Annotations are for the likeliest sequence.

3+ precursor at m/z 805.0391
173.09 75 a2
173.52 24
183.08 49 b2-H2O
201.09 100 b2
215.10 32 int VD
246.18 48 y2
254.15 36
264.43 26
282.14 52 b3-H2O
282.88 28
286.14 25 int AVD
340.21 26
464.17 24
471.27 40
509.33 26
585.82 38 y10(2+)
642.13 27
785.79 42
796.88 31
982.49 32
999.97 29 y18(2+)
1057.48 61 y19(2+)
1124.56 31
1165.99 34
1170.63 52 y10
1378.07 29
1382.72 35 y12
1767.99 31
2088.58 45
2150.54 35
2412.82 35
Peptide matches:
- EAVDGEDNSNPDPQKDDVIEVK	90%
Modifications: none
Molecular formula: C99H157N27O43
Calculated monoisotopic mass: 2412.0929 Da
Precursor error: +1.1 ppm
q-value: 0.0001
Order not shown by the fragments: E1-A2, G5-N10, P11-D12, P13-E20, V21-K22

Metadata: Species of origin: Sparus aurata. Conditions of this sample: material: skin mucus; treatment: hypoxia. The peptides result from digestion with trypsin. The peptides were measured on Q Exactive.